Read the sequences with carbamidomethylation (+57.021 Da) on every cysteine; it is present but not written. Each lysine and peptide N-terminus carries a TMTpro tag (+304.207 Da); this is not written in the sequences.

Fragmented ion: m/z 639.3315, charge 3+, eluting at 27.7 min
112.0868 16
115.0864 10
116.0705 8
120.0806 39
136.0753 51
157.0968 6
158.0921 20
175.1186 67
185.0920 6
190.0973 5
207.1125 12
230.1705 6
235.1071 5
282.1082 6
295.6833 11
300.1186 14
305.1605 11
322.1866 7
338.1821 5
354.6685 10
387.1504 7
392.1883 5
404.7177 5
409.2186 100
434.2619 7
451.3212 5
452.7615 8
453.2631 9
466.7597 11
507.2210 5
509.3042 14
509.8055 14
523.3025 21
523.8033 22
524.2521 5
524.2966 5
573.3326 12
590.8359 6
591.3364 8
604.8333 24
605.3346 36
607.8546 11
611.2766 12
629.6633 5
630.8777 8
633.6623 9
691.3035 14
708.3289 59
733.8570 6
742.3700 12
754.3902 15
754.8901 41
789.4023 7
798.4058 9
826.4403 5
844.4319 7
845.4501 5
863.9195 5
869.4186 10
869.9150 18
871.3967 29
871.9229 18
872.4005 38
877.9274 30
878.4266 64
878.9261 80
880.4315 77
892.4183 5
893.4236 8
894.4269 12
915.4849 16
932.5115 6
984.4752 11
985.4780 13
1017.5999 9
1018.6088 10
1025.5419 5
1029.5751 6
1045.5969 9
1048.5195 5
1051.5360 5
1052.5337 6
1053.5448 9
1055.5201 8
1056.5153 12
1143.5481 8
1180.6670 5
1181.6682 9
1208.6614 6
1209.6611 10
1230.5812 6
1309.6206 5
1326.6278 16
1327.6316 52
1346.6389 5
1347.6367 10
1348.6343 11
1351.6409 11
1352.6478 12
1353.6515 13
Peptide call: ERPSSAIYPSDSFR (high)
Mods: only the fixed ones
Formula: C78[13C]7H131N21[15N]2O27
Calculated mass: 1914.9760 Da
Cleavages seen: 11 of 13
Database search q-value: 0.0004
Protein's organism: Homo sapiens
Observed mass: 1914.973 Da
Residues the ladder does not order: P3-S5
Peaks accounted for:
- y3, 409.2186
- y1, 175.1186
- y6, 708.3289
- imm(Y), 136.0753
- imm(F), 120.0806
- y7, 871.3967
- b8^2, 604.8333
- b7^2 M+1, 523.8033
- b7^2, 523.3025
- y1-NH3, 158.0921
- b6-NH3, 915.4849
- y12, 1326.6278
- imm(R-NH3), 112.0868
- b11^2, 754.3902
- int PSD, 300.1186
- y6-NH3, 691.3035
- y8 M+1, 985.4780
- b2-NH3, 573.3326
- y5, 611.2766
- int SF-CO, 207.1125
- b2^2, 295.6833
- y2-NH3, 305.1605
- b6^2, 466.7597
- y8, 984.4752
- y6^2, 354.6685
- a7 M+1, 1018.6088
- p-NH3^3, 633.6623
- b7, 1045.5969
- a7, 1017.5999
- y9, 1055.5201
- y2, 322.1866
- b12-NH3^2, 789.4023
- b1, 434.2619
- int PSDS, 387.1504
- b6, 932.5115
- int PS, 185.0920
- int PSD-H2O, 282.1082
- b8, 1208.6614
- int PS-CO, 157.0968
- y4, 524.2521
- a8, 1180.6670
- y12-NH3, 1309.6206
- int SF, 235.1071
- y4-NH3, 507.2210
- y3-NH3, 392.1883

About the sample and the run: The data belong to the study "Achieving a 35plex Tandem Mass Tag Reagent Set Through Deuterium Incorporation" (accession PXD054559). Sampled organism(s): Homo sapiens. The protease used was trypsin. Peptides were fragmented with HCD.